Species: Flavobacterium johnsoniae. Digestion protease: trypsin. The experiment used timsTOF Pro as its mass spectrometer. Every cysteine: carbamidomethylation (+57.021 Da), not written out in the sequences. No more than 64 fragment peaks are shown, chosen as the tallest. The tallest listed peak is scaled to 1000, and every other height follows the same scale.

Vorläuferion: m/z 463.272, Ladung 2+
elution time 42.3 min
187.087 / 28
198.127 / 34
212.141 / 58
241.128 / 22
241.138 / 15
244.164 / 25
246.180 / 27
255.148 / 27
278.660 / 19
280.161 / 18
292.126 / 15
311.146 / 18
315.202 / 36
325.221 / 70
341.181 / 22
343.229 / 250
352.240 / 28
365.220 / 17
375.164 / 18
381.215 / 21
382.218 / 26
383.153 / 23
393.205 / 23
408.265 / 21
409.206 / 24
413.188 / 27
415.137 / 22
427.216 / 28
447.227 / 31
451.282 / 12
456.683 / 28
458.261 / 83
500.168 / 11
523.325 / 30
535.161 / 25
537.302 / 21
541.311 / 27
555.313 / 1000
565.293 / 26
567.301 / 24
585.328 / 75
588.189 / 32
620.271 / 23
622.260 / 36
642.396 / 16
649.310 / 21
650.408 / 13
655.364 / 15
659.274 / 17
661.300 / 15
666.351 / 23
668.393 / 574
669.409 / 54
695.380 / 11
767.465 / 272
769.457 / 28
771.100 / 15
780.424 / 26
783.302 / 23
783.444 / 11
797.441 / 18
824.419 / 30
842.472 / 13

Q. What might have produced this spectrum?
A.
1. GTVLPDPVK: very high

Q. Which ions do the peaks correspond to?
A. 246.180 y2; 325.221 y3-H2O; 343.229 y3; 409.206 int. PDPV; 458.261 y4; 537.302 y5-H2O; 555.313 y5; 565.293 b6-H2O; 668.393 y6; 767.465 y7

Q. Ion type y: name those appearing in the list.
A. y2, y3, y4, y5, y6 and y7.

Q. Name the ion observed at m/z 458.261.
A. The peak at m/z 458.261 is the ion y4, which here means the last 4 residues (DPVK), charge 1+.